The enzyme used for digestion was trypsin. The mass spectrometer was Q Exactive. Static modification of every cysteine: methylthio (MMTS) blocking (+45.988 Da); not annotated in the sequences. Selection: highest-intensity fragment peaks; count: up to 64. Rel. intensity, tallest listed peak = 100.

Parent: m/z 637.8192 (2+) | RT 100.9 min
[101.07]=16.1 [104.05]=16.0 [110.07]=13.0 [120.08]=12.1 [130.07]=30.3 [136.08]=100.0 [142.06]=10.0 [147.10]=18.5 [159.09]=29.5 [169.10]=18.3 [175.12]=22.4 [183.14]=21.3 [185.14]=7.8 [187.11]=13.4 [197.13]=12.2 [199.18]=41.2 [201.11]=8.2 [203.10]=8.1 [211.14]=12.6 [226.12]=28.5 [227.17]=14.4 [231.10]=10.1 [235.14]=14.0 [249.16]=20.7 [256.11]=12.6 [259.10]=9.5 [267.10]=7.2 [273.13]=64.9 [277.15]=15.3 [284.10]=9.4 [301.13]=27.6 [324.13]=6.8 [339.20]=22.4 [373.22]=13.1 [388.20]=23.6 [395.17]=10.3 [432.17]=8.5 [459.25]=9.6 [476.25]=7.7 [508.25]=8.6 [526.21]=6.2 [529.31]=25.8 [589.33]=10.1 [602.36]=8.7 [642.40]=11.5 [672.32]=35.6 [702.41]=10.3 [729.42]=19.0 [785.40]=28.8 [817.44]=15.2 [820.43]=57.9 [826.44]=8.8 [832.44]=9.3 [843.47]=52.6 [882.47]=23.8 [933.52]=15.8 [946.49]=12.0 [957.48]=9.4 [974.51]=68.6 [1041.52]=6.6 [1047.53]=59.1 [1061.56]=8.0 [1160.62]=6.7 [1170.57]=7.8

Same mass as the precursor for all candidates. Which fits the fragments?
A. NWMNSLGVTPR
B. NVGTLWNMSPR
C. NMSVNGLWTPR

NWMNSLGVTPR, option A. b and y ion matches: 9 for A, 2 for B and 2 for C.

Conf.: confident, 99%
Peak labels: y1 175.12, y3 373.22, y5 529.31, y6 642.40, y7 729.42, y8 843.47, y9 974.51, b2 301.13, b3 432.17, y8-NH3 826.44, y9-NH3 957.48, b2-NH3 284.10, a2 273.13, M immonium 104.05, W immonium 159.09